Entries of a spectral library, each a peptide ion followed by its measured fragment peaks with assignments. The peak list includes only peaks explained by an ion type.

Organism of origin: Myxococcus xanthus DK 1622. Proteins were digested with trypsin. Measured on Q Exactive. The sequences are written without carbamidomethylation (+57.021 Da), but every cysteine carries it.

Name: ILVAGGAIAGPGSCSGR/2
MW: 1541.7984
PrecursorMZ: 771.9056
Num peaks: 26
143.12 5 internal VA-28
171.11 5 internal VA
175.12 18 y1
185.13 5 internal AI
199.18 47 a2
227.18 98 b2
228.13 5 internal VAG
232.14 4 y2
242.15 16 internal GAI
257.12 18 internal AGGA
284.20 6 internal LVA
299.17 13 internal GGAI
326.24 27 b3
341.22 6 internal LVAG
566.23 5 y5
582.36 22 b7
695.44 4 b8
720.31 32 y7
777.33 92 y8
848.37 100 y9
961.45 39 y10
1032.48 19 y11
1089.51 28 y12
1146.53 56 y13
1217.57 58 y14
1316.63 25 y15
Confidence: 99%

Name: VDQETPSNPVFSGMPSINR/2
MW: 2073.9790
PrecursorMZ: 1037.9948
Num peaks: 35
175.12 7 y1
187.11 3 a2
197.13 2 internal PV
213.09 3 internal ET-18
215.10 6 b2
231.10 2 internal ET
244.09 13 internal DQ
258.11 10 internal QE
281.12 6 internal PSN-18
289.16 7 y2
299.14 10 internal PSN
341.15 9 internal QET-18
343.16 14 b3
359.15 10 internal QET
373.13 8 internal DQE
472.20 8 b4
495.25 2 internal PSNPV
555.24 9 b5-18
569.31 2 y5-17
573.25 8 b5
586.33 52 y5
717.37 3 y6
751.87 8 y14^2
774.39 18 y7
853.36 5 b8-18
861.42 29 y8
1008.49 34 y9
1107.56 5 y10
1204.62 71 y11
1318.66 9 y12
1405.69 8 y13
1484.72 3 y14-18
1485.71 7 y14-17
1502.74 100 y14
1603.79 12 y15
Confidence: 99%

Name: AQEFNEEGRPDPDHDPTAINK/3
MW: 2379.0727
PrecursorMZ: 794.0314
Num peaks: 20
172.11 7 a2
183.08 52 b2-17
200.10 100 b2
261.16 39 y2
329.15 41 b3
448.23 8 y8^2
465.17 9 internal DPDH
554.27 25 y10^2
643.38 82 y6
758.39 8 y7
831.39 8 y15^2
895.46 8 y8
895.91 7 y16^2
952.94 19 y17^2
1026.47 8 y18^2
1060.47 6 b19^2
1091.00 18 y19^2
1091.50 39 y19^2 13C
1107.55 33 y10
1273.55 27 b11
Confidence: 99%

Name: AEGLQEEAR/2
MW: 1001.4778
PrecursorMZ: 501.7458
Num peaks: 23
84.05 20 imm E-18
86.10 46 imm L/I
101.07 18 imm Q
102.06 45 imm E
112.09 6 imm R-17
143.12 27 internal GL-28
158.09 6 y1-17
171.11 6 internal GL
173.09 100 a2
175.12 35 y1
201.09 65 b2
230.11 5 a3
246.16 29 y2
258.11 55 b3
307.65 4 y5-18^2
316.65 5 y5^2
375.20 13 y3
504.24 39 y4
614.29 7 y5-18
615.27 17 y5-17
632.30 55 y5
745.38 15 y6
802.40 96 y7
Confidence: 99%

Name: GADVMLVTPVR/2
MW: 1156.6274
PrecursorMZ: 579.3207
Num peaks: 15
86.10 100 imm L/I
101.07 19 a2
104.05 19 imm M
129.07 28 b2
175.12 34 y1
244.09 75 b3
315.17 27 a4
343.16 20 b4
354.21 15 y3-17
371.24 18 y3
472.29 39 y4
571.36 52 y5
684.44 62 y6
815.48 70 y7
914.54 7 y8
Confidence: 99%

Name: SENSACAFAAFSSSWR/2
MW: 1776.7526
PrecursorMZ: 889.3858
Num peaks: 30
159.08 4 internal SA
159.09 5 imm W
175.12 24 y1
184.07 3 internal NS-18
189.09 18 a2
202.08 16 internal NS
216.10 4 internal EN-28
217.08 38 b2
232.07 5 internal AC
244.09 4 internal EN
255.11 4 internal NSA-18
273.12 11 internal NSA
313.11 5 b3-18
331.13 16 b3
361.20 5 y2
400.15 17 b4-18
418.16 10 b4
448.23 11 y3
471.18 16 b5-18
489.20 10 b5
535.26 12 y4
622.29 39 y5
769.36 46 y6
840.40 57 y7
911.44 82 y8
1058.51 76 y9
1129.54 76 y10
1289.58 100 y11
1360.61 28 y12
1561.70 5 y14
Confidence: 99%